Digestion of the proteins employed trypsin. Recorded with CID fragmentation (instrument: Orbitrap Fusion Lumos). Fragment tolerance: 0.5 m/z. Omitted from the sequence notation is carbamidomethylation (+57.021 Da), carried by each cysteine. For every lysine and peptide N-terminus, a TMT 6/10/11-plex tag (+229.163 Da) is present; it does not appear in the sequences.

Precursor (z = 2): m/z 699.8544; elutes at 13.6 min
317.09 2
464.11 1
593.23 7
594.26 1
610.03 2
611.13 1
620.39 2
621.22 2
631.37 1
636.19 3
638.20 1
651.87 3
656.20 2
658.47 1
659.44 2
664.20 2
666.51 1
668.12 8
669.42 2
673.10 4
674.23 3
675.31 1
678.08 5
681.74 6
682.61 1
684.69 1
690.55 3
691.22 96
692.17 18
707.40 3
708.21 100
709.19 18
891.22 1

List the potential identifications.
SFEDPPNHAR
Match confidence: almost certain

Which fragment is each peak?
b1 317.09, b3 593.23, y6 691.22, y6 iso1 692.17, b4 708.21, b4 iso1 709.19

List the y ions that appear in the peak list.
y6.

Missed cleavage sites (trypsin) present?
No.